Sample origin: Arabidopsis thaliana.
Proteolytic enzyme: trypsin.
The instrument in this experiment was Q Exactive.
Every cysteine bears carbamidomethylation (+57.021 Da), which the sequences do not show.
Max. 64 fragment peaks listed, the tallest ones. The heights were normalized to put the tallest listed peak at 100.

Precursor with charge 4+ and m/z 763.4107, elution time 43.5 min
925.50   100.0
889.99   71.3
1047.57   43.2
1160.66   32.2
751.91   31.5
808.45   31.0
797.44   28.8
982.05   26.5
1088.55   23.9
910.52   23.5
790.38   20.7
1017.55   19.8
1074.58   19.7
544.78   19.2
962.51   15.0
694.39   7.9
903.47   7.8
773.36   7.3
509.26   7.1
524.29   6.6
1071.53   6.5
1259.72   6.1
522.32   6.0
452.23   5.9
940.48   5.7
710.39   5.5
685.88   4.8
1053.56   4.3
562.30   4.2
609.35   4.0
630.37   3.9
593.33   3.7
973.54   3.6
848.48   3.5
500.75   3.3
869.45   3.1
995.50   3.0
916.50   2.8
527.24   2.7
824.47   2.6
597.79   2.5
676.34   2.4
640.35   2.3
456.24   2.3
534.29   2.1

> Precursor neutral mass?
By the relation M = (m/z − 1.00728) × 4, M is 3049.614 Da.

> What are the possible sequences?
ITSM[+15.9949]INNLNALAYLDQVLHISTSPLHR
Confidence: confident

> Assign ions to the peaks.
y_4: 522.32
y_9++: 524.29
y_5: 609.35
y_11++: 630.37
b_6: 676.34
y_12-NH3++: 685.88
y_12++: 694.39
y_6: 710.39
y_13++: 751.91
b_7-NH3: 773.36
b_7: 790.38
y_7: 797.44
y_14++: 808.45
y_15++: 889.99
b_8: 903.47
y_8: 910.52
y_16-H2O++: 916.50
y_16++: 925.50
y_17-NH3++: 973.54
y_17++: 982.05
y_18++: 1017.55
y_9: 1047.57
b_10-NH3: 1071.53
y_19++: 1074.58
b_10: 1088.55
y_10: 1160.66
y_11: 1259.72